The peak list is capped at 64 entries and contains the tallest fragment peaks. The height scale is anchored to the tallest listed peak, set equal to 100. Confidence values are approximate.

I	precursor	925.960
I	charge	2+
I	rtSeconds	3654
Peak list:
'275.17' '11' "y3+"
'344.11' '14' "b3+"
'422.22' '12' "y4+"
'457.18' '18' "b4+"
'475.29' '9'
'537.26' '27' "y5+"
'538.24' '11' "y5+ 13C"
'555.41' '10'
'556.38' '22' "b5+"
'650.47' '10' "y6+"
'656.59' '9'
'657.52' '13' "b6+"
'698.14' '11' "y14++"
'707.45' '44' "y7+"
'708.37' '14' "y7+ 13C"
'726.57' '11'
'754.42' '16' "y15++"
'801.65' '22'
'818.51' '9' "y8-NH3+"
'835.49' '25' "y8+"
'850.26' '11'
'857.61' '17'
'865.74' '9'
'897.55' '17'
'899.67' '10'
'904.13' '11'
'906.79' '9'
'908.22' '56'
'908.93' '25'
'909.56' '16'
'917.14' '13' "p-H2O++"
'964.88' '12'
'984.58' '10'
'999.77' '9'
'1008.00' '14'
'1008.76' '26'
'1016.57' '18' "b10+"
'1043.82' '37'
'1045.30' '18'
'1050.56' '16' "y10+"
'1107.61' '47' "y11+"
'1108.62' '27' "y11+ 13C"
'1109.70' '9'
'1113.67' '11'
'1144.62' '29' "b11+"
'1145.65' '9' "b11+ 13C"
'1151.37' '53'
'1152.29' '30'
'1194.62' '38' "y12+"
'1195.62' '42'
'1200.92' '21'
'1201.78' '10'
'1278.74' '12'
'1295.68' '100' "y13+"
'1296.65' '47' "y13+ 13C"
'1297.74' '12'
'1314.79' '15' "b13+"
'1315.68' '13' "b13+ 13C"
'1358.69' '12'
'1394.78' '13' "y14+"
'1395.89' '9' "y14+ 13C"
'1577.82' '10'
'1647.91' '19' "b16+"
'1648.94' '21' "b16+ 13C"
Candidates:
1. DDILVTSGSQQGLDFAGK, confident, 99%
Intensity explained: 54% | Residues whose order the peaks leave open: D1-I3, S9-Q10, G17-K18

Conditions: The sample was sourced from Clostridioides difficile 050-P50-2011. Cells lysed by sonication in urea/thiourea/CHAPS buffer, acetone precipitation, SDS-PAGE with lanes cut into 10 slices, in-gel trypsin digestion; nanoLC (self-packed C18, 80 min acetic acid/acetonitrile gradient) on an Orbitrap Elite. Conditions of this sample: material: cells (cytoplasmic proteome); genotype: wild type; treatment: high iron; dose: 15 µM iron; time: exponential growth phase; medium: Clostridium difficile minimal medium (CDMM). Proteolysis was carried out with trypsin. Instrument used: LTQ Orbitrap Elite. Fragmentation used: CID. Expect fragment mass errors of up to 0.5 m/z.